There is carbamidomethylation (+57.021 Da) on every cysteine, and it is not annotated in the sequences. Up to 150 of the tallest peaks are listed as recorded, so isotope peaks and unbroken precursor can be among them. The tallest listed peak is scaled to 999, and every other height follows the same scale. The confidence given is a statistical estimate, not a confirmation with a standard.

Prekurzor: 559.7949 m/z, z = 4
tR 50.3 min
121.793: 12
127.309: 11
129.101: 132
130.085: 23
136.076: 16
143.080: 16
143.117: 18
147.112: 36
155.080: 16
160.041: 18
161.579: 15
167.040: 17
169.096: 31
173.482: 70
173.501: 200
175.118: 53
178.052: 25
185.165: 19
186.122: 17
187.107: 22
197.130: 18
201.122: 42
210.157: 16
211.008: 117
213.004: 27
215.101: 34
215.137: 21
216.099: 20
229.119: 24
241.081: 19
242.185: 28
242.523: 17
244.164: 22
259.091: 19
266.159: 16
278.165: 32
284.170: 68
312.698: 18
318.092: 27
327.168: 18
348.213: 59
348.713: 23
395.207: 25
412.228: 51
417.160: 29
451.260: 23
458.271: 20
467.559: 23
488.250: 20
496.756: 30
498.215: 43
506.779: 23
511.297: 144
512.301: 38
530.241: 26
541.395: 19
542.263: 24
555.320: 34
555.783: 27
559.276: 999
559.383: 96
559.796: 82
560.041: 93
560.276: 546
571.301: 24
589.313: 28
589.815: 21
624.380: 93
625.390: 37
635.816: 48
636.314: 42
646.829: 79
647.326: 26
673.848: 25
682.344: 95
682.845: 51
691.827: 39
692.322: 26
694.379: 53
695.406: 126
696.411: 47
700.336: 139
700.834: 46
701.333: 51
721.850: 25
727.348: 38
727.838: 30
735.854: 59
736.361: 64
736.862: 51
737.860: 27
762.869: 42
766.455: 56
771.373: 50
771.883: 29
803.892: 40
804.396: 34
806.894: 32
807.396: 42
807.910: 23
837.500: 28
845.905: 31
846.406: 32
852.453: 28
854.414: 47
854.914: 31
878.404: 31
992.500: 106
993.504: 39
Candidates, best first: {"LKKEEQQQEEEAAALVQHK": 0.99}
Theoretical neutral mass: 2235.1495 Da
Precursor mass error: +0.4 ppm
Matched intensity: 28%
Species: Mus musculus
Order not fixed by the main ion series: L1-K2, K3-Q8
Interpreted peaks: 129.101 y1-H2O; 130.085 y1-NH3; 147.112 y1; 242.185 b2; 266.159 y2-H2O; 284.170 y2; 312.698 y5++; 348.213 y6++; 348.713 y6++ 13C; 395.207 y3-NH3; 412.228 y3; 506.779 b8++; 511.297 y4; 512.301 y4 13C; 559.796 precursor++++; 571.301 b9++; 624.380 y5; 635.816 b10++; 636.314 b10++ 13C; 691.827 b11-NH3++; 700.336 b11++; 700.834 b11++ 13C; 701.333 b11++ 13C2; 727.348 b12-NH3++; 735.854 b12++; 736.361 b12++ 13C; 736.862 b12++ 13C2; 766.455 y7; 771.373 b13++; 806.894 b14++; 807.396 b14++ 13C; 837.500 y8

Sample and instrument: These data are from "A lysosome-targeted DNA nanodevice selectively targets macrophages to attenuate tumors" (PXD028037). The sample was sourced from Mus musculus. The digest was prepared with trypsin. Tandem mass spectra were obtained on Orbitrap Fusion Lumos by means of HCD fragmentation.